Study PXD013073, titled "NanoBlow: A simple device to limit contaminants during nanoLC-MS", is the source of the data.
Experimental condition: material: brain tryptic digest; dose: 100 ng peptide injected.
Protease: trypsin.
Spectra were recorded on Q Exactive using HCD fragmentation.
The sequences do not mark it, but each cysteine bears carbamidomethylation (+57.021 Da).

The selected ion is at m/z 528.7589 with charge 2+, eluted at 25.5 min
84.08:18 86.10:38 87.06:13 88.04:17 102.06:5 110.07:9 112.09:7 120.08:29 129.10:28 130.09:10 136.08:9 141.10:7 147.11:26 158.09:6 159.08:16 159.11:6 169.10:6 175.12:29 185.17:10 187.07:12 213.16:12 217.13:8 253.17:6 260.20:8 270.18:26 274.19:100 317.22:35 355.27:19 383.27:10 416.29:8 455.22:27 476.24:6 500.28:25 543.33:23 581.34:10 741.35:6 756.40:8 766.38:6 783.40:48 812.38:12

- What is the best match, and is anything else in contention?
  1) FPASNTYEK | near certain, 99%

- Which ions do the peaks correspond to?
  84.08 (immonium K-NH3); 87.06 (immonium N); 102.06 (immonium E); 120.08 (immonium F); 129.10 (y1-H2O); 130.09 (y1-NH3); 136.08 (immonium Y); 147.11 (y1); 217.13 (a2); 455.22 (y8++); 741.35 (y6); 812.38 (y7)

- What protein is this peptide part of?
  Syntaphilin (Snph, Q80U23), residues 287 to 295.

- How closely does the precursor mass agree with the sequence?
  The calculated m/z is 528.7535, so the error is +10.3 ppm.